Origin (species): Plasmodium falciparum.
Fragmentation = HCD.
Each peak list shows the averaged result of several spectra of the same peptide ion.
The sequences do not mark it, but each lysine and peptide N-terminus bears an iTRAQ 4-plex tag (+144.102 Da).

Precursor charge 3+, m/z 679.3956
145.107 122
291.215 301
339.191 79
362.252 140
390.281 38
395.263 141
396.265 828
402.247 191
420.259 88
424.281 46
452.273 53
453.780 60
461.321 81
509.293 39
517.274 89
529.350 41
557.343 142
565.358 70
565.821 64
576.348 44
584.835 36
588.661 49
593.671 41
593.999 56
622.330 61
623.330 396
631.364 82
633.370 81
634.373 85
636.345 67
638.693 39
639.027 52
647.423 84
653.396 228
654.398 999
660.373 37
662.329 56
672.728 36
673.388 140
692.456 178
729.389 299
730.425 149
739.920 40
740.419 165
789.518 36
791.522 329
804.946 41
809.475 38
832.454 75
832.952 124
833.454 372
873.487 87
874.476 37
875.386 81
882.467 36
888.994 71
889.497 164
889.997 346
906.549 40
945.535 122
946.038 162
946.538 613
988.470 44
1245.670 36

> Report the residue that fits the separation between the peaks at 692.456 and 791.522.
Between the peaks lies a gap of 99.066, matching valine (V), for which the residue mass is 99.068.

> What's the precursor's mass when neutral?
2035.165 Da, where the mass equals 3 times (m/z − 1.00728).

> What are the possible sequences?
LLGEGDKEDVKEK
Match confidence: 99%
Next best: none

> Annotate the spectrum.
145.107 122 cleaved tag
291.215 301 y1
339.191 79 n/a
362.252 140 n/a
390.281 38 n/a
395.263 141 n/a
396.265 828 y4^2+
402.247 191 y2-18
420.259 88 y2
424.281 46 n/a
452.273 53 n/a
453.780 60 y5^2+
461.321 81 n/a
509.293 39 y6-18^2+
517.274 89 internal DKE
529.350 41 a4
557.343 142 b4
565.358 70 n/a
565.821 64 b8^2+
576.348 44 n/a
584.835 36 n/a
588.661 49 n/a
593.671 41 y12^3+
593.999 56 y12^3+ iso1
622.330 61 n/a
623.330 396 b9^2+
631.364 82 n/a
633.370 81 n/a
634.373 85 n/a
636.345 67 n/a
638.693 39 n/a
639.027 52 n/a
647.423 84 n/a
653.396 228 n/a
654.398 999 y7^2+
660.373 37 n/a
662.329 56 n/a
672.728 36 n/a
673.388 140 prec-18^3+
692.456 178 y3
729.389 299 b6
730.425 149 n/a
739.920 40 n/a
740.419 165 y9^2+
789.518 36 n/a
791.522 329 y4
804.946 41 y10^2+
809.475 38 n/a
832.454 75 n/a
832.952 124 n/a
833.454 372 y11^2+
873.487 87 b12^2+
874.476 37 n/a
875.386 81 n/a
882.467 36 n/a
888.994 71 n/a
889.497 164 n/a
889.997 346 y12^2+
906.549 40 y5
945.535 122 n/a
946.038 162 n/a
946.538 613 n/a
988.470 44 n/a
1245.670 36 n/a